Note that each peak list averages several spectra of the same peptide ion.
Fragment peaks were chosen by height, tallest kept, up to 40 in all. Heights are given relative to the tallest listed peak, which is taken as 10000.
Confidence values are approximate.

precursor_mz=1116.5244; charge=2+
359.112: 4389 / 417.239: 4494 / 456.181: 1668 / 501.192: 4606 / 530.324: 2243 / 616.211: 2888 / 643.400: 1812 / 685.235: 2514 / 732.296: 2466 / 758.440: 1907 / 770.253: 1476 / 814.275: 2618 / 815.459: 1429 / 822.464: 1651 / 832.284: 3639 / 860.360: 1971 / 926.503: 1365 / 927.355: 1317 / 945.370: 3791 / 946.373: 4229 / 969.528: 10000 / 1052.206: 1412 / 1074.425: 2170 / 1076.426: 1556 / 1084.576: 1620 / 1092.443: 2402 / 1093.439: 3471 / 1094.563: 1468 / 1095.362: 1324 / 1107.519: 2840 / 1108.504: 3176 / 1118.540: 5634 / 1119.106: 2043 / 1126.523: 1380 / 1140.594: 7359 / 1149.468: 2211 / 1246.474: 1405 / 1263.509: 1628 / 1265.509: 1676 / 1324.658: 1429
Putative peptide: DENAADSELFGNPNDILELR, 99%
Modifications: none
Formula: C94H146N26O37
Theoretical neutral mass: 2231.0342 Da
Bond coverage: 12 of 19
Order not fixed by the main ion series: D1-N3, S7-E8, P13-N14, E18-R20
Marked peaks: 969.528 y8 | 1140.594 y10 | 501.192 b5 | 417.239 y3 | 359.112 b3 | 946.373 b9 isotope | 945.370 b9 | 832.284 b8 | 616.211 b6 | 1107.519 precursor-H2O++ | 814.275 b8-H2O | 685.235 b7-H2O | 1092.443 b10 | 530.324 y4 | 1149.468 b11 | 1074.425 b10-H2O | 758.440 y6 | 643.400 y5 | 1263.509 b12 | 1246.474 b12-NH3 | 927.355 b9-H2O

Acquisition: Organism(s): Zea mays. Precursor fragmentation: CID.